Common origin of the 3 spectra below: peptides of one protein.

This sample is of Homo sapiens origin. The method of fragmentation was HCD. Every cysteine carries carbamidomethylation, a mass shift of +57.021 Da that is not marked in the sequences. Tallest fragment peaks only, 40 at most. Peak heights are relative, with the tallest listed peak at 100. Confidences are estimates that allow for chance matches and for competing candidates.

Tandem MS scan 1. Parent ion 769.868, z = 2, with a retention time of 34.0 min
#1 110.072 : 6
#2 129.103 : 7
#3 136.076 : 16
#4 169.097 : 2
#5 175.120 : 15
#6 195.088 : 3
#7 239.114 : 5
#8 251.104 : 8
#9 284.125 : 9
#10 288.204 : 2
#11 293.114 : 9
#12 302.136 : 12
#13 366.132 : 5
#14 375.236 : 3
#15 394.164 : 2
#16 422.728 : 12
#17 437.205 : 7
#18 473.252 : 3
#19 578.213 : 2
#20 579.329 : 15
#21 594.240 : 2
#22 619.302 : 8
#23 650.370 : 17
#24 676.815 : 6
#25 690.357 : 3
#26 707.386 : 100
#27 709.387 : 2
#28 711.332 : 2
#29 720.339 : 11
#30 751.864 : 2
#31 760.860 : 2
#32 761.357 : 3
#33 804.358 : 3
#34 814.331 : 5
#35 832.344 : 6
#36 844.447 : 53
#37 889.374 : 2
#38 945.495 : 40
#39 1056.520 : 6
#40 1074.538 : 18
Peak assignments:
ion	m/z
imm(H)	110.072
imm(Y)	136.076
b2-18	169.097
y1	175.120
internal HG	195.088
internal TH	239.114
b3-18	284.125
y2	288.204
internal YE	293.114
b3	302.136
internal SDY	366.132
y3	375.236
internal YET	394.164
y8(2+)	422.728
y9(2+)	473.252
y5	579.329
b5	594.240
y11(2+)	619.302
y6	650.370
y12(2+)	676.815
y7-17	690.357
y7	707.386
y13-18(2+)	711.332
y13(2+)	720.339
p-18(2+)	760.860
p-17(2+)	761.357
a7	804.358
b7-18	814.331
b7	832.344
y8	844.447
b8	889.374
y9	945.495
y10-18	1056.520
y10	1074.538
Peptide call: VSDYETHGAGFSIR (confidence 99%)

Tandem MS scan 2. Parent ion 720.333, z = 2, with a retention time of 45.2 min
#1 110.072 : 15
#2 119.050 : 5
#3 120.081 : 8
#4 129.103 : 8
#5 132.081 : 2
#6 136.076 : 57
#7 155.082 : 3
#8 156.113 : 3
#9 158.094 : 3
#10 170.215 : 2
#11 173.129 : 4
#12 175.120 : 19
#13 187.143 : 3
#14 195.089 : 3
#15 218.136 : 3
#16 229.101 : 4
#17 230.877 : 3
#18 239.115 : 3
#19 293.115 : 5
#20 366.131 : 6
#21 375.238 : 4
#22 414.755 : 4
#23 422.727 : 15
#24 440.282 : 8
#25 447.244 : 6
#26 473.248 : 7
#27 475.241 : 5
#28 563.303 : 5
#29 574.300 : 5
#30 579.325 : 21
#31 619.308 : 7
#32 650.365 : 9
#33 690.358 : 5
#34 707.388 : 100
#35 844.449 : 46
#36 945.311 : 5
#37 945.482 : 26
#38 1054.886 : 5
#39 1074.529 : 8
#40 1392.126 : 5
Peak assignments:
ion	m/z
imm(H)	110.072
imm(F)	120.081
imm(Y)	136.076
y1-17	158.094
y1	175.120
internal HG	195.089
internal TH	239.115
internal YE	293.115
b3	366.131
y3	375.238
y8(2+)	422.727
y9(2+)	473.248
y5	579.325
y11(2+)	619.308
y6	650.365
y7-17	690.358
y7	707.388
y8	844.449
y9	945.482
y10	1074.529
Peptide call: SDYETHGAGFSIR (confidence 99%)

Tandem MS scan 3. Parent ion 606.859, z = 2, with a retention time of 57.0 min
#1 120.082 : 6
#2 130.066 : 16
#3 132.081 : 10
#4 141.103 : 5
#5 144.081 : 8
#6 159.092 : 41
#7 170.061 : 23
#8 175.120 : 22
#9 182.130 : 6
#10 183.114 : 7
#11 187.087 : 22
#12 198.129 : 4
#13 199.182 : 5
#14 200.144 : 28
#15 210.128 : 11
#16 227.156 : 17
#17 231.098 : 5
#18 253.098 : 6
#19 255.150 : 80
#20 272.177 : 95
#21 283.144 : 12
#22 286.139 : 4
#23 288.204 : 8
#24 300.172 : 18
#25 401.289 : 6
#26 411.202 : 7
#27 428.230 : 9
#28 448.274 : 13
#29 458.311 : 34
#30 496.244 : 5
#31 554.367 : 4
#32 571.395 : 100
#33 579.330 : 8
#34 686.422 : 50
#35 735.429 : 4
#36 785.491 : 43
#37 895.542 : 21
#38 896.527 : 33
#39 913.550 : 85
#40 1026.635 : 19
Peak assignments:
ion	m/z
imm(W)	159.092
y1	175.120
a2	272.177
internal DLG	286.139
y2	288.204
b2	300.172
y3	401.289
b3-17	411.202
b3	428.230
y8-18(2+)	448.274
y4	458.311
y5-17	554.367
y5	571.395
y6	686.422
y7	785.491
y8-18	895.542
y8-17	896.527
y8	913.550
y9	1026.635
Peptide call: WIQVDLGLLR (confidence 99%)

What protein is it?
Neuropilin-1 (NRP1, O14786).

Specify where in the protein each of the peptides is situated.
VSDYETHGAGFSIR (124-137), SDYETHGAGFSIR (125-137), WIQVDLGLLR (325-334).

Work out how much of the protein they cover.
covered=24; length=923 residues; coverage=3%